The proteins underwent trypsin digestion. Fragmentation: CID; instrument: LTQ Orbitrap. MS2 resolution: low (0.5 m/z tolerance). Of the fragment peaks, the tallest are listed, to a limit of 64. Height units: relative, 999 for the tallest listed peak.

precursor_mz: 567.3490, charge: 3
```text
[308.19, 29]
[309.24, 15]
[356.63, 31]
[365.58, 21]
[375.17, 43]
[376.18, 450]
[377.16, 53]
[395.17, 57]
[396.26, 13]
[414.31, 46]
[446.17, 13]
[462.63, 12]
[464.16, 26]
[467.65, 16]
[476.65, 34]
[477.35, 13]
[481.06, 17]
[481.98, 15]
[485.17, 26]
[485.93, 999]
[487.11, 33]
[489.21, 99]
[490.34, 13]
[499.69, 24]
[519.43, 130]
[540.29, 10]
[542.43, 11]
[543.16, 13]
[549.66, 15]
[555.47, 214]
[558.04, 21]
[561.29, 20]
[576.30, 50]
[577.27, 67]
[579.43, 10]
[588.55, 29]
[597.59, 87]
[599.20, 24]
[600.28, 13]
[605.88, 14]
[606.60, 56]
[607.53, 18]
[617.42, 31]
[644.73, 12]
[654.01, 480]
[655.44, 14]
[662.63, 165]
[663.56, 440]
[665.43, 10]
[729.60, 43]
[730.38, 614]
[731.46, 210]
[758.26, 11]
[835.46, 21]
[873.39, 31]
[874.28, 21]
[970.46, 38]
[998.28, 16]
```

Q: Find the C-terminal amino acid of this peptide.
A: Lysine, K.

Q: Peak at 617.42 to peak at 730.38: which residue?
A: Gap of 112.96 observed, consistent with residue mass 113.08 for leucine or isoleucine (L/I).

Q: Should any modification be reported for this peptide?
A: Yes. To report: a TMT 6/10/11-plex tag on the N-terminus and a TMT 6/10/11-plex tag on K12.

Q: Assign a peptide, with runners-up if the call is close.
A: [TMT6plex]-NTATIPPISSLK[TMT6plex]
P(correct): 0.99

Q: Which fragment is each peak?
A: 485.93 (y(7)^2), 730.38 (b(5)), 654.01 (b(11)-18^2), 376.18 (y(1)), 663.56 (y(4)), 731.46 (b(5) 13C), 662.63 (b(11)^2), 519.43 (b(8)^2), 489.21 (y(2)), 597.59 (b(10)-18^2), 377.16 (y(1) 13C), 576.30 (y(3)), 414.31 (b(6)^2), 970.46 (y(7)), 617.42 (b(4)), 873.39 (y(6)), 599.20 (b(4)-18), 874.28 (y(6) 13C), 490.34 (y(2) 13C)

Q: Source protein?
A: Protein MMS22-like (MMS22L, Q6ZRQ5), residues 1055 to 1066.

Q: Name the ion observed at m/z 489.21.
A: The peak at m/z 489.21 belongs to y(2), i.e. the last 2 residues (LK), charge 1+.